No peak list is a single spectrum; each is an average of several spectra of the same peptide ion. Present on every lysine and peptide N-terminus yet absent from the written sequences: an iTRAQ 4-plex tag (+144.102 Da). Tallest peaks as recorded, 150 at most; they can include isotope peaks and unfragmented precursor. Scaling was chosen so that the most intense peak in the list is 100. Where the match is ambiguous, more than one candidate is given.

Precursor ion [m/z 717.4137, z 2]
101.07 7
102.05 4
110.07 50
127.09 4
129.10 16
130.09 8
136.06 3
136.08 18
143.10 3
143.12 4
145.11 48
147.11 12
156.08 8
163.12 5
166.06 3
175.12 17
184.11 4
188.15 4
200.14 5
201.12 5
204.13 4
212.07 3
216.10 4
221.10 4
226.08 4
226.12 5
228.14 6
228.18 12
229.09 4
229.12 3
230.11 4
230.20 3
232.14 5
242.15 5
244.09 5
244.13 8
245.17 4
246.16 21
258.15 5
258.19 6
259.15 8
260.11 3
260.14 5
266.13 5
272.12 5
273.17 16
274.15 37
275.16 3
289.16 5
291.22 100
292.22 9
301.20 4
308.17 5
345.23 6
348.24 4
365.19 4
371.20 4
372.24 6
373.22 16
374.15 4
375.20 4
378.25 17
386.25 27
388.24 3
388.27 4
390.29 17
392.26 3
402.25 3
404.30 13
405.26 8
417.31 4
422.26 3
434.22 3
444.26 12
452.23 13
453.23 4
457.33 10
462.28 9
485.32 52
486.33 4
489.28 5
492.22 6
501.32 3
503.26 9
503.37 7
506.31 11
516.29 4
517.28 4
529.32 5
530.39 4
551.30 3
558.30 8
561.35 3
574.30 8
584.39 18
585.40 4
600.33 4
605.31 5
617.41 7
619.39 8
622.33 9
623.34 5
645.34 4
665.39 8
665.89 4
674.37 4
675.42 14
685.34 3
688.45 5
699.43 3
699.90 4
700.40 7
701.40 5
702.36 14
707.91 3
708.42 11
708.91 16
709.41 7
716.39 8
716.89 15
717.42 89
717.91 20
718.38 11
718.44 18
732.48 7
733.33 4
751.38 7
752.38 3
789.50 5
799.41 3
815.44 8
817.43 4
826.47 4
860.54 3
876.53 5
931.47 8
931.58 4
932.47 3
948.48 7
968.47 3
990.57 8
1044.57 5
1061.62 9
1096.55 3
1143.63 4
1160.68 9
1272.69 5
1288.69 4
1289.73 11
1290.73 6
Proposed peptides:
1) EVANSTANLVK - 0.99
Modified residues: only the fixed ones; Formula: C56[13C]6H108N16[15N]2O20; Theoretical neutral mass: 1432.8129 Da; Explained intensity: 37%; Bonds covered: 10 of 10
Peak identities: y1 at 291.22, y2 at 390.29, y3 at 503.37, y4 at 617.41, y5 at 688.45, y6 at 789.50, y7 at 876.53, y8 at 990.57, y9 at 1061.62, y10 at 1160.68, b1 at 274.15, b2 at 373.22, b3 at 444.26, b4 at 558.30, b5 at 645.34, b7 at 817.43, b8 at 931.47, b10 at 1143.63, b7-H2O at 799.41, a1 at 246.16, a2 at 345.23, precursor-H2O^2 at 708.42, precursor-NH3^2 at 708.91, precursor^2 at 717.42, immonium E at 102.05, intact tag at 145.11, b1 iso1 at 275.16, y1 iso1 at 292.22, precursor-NH3^2 iso1 at 709.41, precursor^2 iso1 at 717.91, b8 iso1 at 932.47

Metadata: Organism of origin: Plasmodium falciparum. Fragmentation by HCD.